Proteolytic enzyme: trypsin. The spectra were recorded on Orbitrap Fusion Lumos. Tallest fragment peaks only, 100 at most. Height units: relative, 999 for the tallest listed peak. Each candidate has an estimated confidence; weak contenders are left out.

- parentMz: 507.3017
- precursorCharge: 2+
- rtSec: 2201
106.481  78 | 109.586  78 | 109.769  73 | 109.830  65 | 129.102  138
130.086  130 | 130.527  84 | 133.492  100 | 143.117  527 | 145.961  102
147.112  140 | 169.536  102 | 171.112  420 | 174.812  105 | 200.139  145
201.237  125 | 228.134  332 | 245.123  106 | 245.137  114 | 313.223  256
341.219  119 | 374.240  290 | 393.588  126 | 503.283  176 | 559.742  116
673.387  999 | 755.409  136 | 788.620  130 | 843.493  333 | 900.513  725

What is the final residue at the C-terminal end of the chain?
Lysine (K)

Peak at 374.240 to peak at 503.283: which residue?
They sit 129.043 apart, and that matches glutamate (E) (residue mass 129.043).

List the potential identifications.
LGGIGLENLK
Est. probability: 0.99

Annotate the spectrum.
147.112 -> y1 | 374.240 -> y3 | 503.283 -> y4 | 673.387 -> y6 | 843.493 -> y8 | 900.513 -> y9 | 171.112 -> b2 | 228.134 -> b3 | 341.219 -> b4 | 129.102 -> y1-H2O | 130.086 -> y1-NH3 | 143.117 -> a2 | 200.139 -> a3 | 313.223 -> a4

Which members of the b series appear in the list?
b2, b3 and b4.

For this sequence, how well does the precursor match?
The error is -2.8 ppm, given a calculated m/z of 507.3031.